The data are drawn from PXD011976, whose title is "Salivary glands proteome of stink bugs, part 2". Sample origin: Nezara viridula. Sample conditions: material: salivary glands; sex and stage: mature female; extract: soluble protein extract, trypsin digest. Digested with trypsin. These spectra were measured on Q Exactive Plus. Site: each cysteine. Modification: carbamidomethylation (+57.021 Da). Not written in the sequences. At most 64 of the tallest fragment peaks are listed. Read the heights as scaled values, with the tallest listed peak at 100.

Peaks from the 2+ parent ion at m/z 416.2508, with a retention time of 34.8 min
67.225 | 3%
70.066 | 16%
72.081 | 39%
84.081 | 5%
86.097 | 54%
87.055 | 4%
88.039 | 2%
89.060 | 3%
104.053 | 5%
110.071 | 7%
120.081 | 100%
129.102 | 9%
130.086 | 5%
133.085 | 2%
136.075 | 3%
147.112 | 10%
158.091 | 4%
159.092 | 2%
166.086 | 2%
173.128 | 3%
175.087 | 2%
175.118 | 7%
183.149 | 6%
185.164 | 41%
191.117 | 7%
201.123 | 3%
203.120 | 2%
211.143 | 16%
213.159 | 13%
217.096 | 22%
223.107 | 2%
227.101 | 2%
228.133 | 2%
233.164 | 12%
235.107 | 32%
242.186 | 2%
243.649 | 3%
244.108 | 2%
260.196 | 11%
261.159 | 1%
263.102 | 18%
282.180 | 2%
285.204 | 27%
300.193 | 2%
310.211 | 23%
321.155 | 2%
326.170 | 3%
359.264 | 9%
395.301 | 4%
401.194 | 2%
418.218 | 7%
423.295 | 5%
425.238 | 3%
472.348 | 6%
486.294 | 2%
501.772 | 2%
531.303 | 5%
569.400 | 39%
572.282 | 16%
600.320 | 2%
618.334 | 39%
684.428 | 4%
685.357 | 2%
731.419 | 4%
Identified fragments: y1+ = 147.112, y2+ = 260.196, y3+ = 359.264, y4+ = 472.348, y5+ = 569.400, y5++ = 285.204, y6+ = 684.428, b2+ = 263.102, y1-H2O+ = 129.102, y1-NH3+ = 130.086, y2-H2O+ = 242.186, a2+ = 235.107, internal PL-CO = 183.149, internal LV-CO = 185.164, internal PL = 211.143, internal LV = 213.159, internal PLV = 310.211, internal DPL = 326.170, internal PLVI = 423.295, internal DPLV = 425.238, imm(P) = 70.066, imm(V) = 72.081, imm(K-NH3) = 84.081, imm(L/I) = 86.097, imm(D) = 88.039, imm(F) = 120.081
Proposed peptides:
1. FDPLVIK (prob. 0.99)
Modifications: none
Precursor mass error: -3.8 ppm
Explained intensity: 72%
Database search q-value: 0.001
Protein: Eukaryotic translation initiation factor 3 subunit C (NEZAVI_LOCUS14530, A0A9P0HSJ9)
Protein's organism: Nezara viridula
Order taken from the database: none